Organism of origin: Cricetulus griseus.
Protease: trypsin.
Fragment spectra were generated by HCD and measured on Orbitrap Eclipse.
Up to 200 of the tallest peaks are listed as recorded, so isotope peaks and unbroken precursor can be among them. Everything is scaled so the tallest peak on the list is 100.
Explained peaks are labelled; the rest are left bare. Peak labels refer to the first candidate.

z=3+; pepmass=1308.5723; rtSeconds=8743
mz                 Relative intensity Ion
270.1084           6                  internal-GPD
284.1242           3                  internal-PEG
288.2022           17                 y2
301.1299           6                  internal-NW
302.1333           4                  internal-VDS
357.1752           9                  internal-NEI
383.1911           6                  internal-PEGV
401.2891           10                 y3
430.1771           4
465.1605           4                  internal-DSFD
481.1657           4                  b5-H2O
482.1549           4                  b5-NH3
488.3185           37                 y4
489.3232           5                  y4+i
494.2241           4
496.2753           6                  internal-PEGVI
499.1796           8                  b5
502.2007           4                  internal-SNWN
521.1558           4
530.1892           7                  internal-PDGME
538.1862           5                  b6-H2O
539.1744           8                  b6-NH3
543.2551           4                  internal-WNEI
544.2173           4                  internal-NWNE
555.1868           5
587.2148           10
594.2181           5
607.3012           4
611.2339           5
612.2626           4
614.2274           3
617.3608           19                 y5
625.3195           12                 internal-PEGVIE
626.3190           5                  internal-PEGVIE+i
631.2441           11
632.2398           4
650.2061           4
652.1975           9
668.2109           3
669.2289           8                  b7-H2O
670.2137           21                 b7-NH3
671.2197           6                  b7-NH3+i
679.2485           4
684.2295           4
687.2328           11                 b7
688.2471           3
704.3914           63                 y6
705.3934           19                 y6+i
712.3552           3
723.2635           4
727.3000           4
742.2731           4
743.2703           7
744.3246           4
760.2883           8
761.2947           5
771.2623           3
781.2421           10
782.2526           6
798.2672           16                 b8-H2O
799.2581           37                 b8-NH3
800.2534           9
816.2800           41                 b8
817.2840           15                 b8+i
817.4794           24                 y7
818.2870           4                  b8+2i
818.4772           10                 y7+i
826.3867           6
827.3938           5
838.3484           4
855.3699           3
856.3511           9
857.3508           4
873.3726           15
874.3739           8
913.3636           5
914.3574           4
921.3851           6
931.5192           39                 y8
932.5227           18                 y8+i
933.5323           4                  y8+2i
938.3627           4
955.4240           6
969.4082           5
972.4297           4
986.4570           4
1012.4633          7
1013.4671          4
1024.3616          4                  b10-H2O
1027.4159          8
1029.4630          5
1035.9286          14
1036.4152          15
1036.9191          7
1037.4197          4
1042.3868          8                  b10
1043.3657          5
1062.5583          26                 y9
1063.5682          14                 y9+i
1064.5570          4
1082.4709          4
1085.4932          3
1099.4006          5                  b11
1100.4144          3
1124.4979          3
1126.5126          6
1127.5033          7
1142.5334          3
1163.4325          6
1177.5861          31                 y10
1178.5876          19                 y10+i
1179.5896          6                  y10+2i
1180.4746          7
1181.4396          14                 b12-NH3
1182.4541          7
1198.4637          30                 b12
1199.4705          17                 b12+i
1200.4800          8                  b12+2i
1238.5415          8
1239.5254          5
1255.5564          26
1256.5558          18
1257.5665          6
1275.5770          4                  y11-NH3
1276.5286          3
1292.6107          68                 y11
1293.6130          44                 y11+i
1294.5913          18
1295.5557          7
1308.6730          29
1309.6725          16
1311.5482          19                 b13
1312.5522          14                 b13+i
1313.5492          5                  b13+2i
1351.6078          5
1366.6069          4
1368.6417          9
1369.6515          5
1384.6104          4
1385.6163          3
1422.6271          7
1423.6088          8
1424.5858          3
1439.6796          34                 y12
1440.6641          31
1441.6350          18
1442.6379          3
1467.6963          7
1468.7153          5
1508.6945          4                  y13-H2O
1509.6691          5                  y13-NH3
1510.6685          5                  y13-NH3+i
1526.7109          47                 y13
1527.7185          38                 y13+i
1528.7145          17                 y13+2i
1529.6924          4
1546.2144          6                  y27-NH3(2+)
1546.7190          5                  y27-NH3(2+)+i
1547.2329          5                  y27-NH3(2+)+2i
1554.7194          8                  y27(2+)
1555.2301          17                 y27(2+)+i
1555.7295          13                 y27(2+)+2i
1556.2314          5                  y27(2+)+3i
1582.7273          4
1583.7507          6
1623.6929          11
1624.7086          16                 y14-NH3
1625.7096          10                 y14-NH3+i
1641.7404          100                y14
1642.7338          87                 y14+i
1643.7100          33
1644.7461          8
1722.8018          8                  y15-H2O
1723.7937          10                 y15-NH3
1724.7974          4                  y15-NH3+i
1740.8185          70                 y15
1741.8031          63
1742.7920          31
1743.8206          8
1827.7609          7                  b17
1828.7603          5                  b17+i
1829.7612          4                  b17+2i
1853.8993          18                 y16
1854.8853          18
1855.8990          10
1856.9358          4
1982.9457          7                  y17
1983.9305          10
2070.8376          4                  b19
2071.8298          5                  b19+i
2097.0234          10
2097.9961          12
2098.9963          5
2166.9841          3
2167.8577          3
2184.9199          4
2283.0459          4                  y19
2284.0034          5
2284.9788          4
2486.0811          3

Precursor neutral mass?
M = (m/z − 1.00728) × 3 = 3922.695 Da.

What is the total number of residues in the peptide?
35 residues in total.

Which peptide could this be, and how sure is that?
DNGPDGMEPEGVIESNWNEIVDSFDDMNLSESLLR
Probability: 99%

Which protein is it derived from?
RNA helicase (LOC100769812, A0A8C2LSK1), residues 11 to 45 (shared; other genes: 1).